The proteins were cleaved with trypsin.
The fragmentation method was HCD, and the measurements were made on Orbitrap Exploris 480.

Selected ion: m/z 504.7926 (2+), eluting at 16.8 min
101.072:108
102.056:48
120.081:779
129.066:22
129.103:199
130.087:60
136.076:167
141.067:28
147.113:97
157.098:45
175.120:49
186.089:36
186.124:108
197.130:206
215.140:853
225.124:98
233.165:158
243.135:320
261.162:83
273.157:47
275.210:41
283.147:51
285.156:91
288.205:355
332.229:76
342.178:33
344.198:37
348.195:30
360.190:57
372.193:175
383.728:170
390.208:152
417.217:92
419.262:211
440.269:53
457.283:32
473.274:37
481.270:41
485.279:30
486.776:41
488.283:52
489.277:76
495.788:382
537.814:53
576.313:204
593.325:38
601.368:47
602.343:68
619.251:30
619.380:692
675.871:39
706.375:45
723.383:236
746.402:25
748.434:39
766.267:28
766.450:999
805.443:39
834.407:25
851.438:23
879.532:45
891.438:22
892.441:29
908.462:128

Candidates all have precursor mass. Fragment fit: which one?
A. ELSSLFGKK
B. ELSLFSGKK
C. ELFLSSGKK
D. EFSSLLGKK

ELFLSSGKK, candidate C. Matched b and y ion counts: 8 for A, 9 for B, 11 for C and 5 for D.

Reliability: 99%
Peaks accounted for: 147.11 y1, 275.21 y2, 332.23 y3, 419.26 y4, 619.38 y6, 766.45 y7, 383.73 y7++, 879.53 y8, 440.27 y8++, 243.14 b2, 390.21 b3, 129.10 y1-H2O, 130.09 y1-NH3, 488.28 y5-H2O, 601.37 y6-H2O, 748.43 y7-H2O, 225.12 b2-H2O, 372.19 b3-H2O, 485.28 b4-H2O, 102.06 a1, 215.14 a2, 495.79 prec-H2O++, 186.12 int GK, 233.17 int LF-CO, 261.16 int LF, 273.16 int SGK, 348.20 int FLS, 360.19 int SSGK, 120.08 imm. F
Further peaks fit a co-eluting peptide: VGQFSVTNR, charge 2, m/z 504.27; its peaks: 157.10 b2, 175.12 y1, 285.16 b3, 489.28 y4, 576.31 y5, 723.38 y6, 851.44 y7, 908.46 y8